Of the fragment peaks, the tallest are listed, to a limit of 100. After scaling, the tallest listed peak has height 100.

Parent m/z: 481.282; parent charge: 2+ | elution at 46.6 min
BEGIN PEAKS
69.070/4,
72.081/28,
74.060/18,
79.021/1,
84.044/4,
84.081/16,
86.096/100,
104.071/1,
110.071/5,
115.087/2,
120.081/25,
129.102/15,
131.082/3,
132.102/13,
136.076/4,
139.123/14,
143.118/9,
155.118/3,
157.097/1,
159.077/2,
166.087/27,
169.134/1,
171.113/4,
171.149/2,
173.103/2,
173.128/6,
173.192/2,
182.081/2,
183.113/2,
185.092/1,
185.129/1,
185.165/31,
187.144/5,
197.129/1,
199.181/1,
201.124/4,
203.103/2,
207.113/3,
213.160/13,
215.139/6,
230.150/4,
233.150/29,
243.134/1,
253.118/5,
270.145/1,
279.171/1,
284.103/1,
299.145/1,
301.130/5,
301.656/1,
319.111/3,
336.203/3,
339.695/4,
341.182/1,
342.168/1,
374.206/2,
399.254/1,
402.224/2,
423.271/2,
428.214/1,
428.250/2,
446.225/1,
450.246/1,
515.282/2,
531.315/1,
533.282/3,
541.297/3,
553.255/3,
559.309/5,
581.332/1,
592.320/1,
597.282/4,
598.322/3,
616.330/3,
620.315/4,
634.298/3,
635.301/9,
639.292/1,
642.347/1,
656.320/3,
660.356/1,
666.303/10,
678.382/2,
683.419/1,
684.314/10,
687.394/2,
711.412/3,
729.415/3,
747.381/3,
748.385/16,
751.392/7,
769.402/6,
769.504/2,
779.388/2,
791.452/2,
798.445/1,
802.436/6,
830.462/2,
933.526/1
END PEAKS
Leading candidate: AVKESTITL
Confidence: 99%
PTMs: none
Calculated mass: 960.5492 Da
Matched intensity: 41%
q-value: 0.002
From protein: Oligoribonuclease, mitochondrial (REXO2, Q9Y3B8)
Location: 109-117
Observed mass: 960.549 Da
Stretches of unproven order: A1-V2, K3-E4
Peaks accounted for:
132.102 → y1
233.150 → y2
791.452 → y7
171.113 → b2
428.250 → b4
515.282 → b5
616.330 → b6
729.415 → b7
830.462 → b8
215.139 → y2-H2O
598.322 → b6-H2O
143.118 → a2
446.225 → int. KEST
72.081 → immonium V
74.060 → immonium T
84.044 → immonium E-H2O
84.081 → immonium K-NH3
86.096 → immonium L/I

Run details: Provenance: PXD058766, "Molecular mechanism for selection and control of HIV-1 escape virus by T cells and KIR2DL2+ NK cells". Species listed for the study: Homo sapiens and Human immunodeficiency virus 1. Data were acquired on peptides that had not been treated with a protease. Recorded on Q Exactive HF.